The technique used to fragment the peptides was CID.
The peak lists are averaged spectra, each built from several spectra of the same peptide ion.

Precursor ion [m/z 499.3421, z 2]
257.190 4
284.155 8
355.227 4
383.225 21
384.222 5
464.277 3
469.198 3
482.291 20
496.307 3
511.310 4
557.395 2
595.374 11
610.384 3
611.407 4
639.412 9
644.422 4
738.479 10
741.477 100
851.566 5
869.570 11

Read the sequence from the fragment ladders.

The precursor's neutral mass is 996.670 Da, given m/z 499.3421 and charge 2+.

y ions, from the C-terminus, starting at water plus a proton (19.018):
y? 557.395: +538.377 = a stretch of undetermined residues
y? 644.422: +87.027 = S
y? 741.477: +97.055 = P
y? 869.570: +128.093 = K
Delta mass, final y ion to intact peptide (MH+): 128.11 = K

b fragments, read from the N-terminus, starting with one proton (1.007):
b2 257.190: +256.183 = perhaps K + K
b? 639.412: +382.222 = a stretch of undetermined residues
b? 738.479: +99.067 = V
b? 851.566: +113.087 = L/I
End of the b ladder to MH+ - H2O: 128.10 = K

Across the two ladders, b 639.412 to the complement of y 557.395: 198.12 = perhaps V + V

Result: KKPS<198.12>VLK, incomplete where a mass is shown. I and L are not distinguished.

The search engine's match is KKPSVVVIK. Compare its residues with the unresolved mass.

198.12: VV, 198.137 by calculation
Its calculated mass is 996.670 Da, and the precursor gives 996.670.

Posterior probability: 99%
Ion assignments: 741.477 (y7), 383.225 (internal PSVV), 482.291 (internal PSVVV), 869.570 (y8), 595.374 (internal PSVVVI), 738.479 (b7), 639.412 (b6), 284.155 (internal PSV), 384.222 (internal PSVV M+1), 851.566 (b8), 257.190 (b2), 644.422 (y6), 611.407 (a6), 557.395 (y5)